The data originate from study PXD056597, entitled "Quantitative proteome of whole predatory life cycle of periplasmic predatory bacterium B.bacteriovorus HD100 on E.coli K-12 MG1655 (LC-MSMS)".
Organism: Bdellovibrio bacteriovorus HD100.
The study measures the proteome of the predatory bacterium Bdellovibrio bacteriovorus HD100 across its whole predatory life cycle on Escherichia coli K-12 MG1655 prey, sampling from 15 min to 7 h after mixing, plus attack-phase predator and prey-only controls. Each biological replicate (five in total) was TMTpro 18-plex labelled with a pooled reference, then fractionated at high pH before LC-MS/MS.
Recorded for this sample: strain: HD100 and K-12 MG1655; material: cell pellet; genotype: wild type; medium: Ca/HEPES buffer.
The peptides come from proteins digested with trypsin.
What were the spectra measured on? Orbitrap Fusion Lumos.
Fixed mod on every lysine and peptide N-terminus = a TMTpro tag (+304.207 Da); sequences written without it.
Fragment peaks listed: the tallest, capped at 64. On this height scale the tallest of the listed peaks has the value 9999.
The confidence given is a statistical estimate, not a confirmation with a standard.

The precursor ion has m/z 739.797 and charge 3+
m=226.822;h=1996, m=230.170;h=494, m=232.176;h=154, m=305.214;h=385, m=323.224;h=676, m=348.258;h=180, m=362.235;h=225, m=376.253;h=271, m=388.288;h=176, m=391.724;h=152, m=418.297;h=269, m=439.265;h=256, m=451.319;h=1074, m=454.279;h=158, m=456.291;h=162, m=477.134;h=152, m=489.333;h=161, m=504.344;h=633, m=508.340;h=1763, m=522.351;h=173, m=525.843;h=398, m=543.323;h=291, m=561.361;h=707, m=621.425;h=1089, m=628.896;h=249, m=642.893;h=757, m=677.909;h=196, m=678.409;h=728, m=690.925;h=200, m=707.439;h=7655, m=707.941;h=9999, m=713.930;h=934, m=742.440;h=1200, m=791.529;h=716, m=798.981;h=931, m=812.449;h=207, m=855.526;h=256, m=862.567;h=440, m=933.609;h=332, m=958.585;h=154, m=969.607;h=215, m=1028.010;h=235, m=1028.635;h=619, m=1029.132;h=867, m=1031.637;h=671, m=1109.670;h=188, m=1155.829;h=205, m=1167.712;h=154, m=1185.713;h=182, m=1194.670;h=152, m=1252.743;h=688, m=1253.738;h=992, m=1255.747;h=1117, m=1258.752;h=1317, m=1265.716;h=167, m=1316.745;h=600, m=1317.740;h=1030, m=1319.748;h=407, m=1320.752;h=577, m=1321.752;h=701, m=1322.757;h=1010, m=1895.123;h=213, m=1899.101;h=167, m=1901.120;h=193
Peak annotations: {"508.340": "y2", "742.440": "b9++", "621.425": "y3", "451.319": "y1", "713.930": "b8++", "798.981": "b10++", "642.893": "b6++", "678.409": "b7++", "791.529": "y5", "561.361": "b5++", "862.567": "y6", "525.843": "b4++", "305.214": "intact tag", "933.609": "y7", "376.253": "b1", "855.526": "b11++", "348.258": "a1", "489.333": "b2", "1167.712": "y9"}
Peptide candidates: {"AIKEAYAAGLLGK": "confident, 99%"}
PTMs: only the fixed ones
Elemental formula: C84[13C]21H176N18[15N]6O26
Monoisotopic mass: 2216.3714 Da
Share of listed intensity explained: 25%
Backbone bonds with an ion: 11 of 12
Source protein: NADH-quinone oxidoreductase subunit F (nuoF, Q6MIR7)
Protein's organism: Bdellovibrio bacteriovorus
Observed mass: 2216.369 Da